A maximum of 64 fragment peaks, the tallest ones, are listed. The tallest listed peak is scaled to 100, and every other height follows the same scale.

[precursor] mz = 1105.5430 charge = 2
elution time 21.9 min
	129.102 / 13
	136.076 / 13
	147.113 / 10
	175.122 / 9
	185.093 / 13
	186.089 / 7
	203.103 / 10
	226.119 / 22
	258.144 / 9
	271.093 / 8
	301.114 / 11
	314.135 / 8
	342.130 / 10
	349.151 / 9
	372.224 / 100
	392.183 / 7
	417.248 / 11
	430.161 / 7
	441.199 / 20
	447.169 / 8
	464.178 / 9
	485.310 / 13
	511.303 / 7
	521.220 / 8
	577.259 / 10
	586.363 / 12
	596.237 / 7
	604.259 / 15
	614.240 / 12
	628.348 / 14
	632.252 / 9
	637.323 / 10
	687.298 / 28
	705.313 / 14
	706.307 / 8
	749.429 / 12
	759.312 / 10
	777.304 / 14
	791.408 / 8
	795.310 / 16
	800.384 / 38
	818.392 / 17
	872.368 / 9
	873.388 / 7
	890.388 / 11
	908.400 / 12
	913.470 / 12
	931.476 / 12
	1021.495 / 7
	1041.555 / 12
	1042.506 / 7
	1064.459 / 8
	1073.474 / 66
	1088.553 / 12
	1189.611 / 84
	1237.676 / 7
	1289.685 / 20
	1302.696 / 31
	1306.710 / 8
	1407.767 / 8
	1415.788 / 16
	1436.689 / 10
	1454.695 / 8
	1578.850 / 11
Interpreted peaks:
129.102	y1-18
136.076	imm. Y
147.113	y1
185.093	b2-18
186.089	int. GQ
203.103	b2
226.119	int. PQ
258.144	y2-17
301.114	int. DGQ
314.135	b3-18
342.130	int. PDE
349.151	int. GQY
372.224	y3
392.183	int. EVY
430.161	int. EDGQ
441.199	int. PDEV
447.169	b4
464.178	int. DGQY
485.310	y4
586.363	y5
604.259	a6
614.240	b6-18
632.252	b6
705.313	int. PDEVYT
749.429	y6
777.304	b7-18
795.310	b7
890.388	b8-18
908.400	b8
931.476	y16-17^2
1021.495	b9
1189.611	y10
1302.696	y11
1415.788	y12
1578.850	y13
Likeliest peptide: TTEDGQYIIPDEVYTIPQK
Confidence: confident
PTMs: none
Elemental formula: C99H152N22O35
Monoisotopic mass: 2209.0790 Da
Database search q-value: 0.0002
From protein: Macrophage-expressed gene 1 protein (Mpeg1, A1L314)
Residues: 72-90
Organism: Mus musculus
Order taken from the database: E3-D4, G5-Q6, P10-V13, P17-Q18

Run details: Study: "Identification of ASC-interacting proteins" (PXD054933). Organism(s): Mus musculus. Recorded for this sample: material: bone marrow-derived macrophages; genotype: wild type; treatment: LPS plus ATP; dose: LPS 500 ng/mL, ATP 5 mM; extract: anti-ASC immunoprecipitation. Proteins were digested with trypsin. The mass spectrometer used was Q Exactive HF, with HCD as the fragmentation method.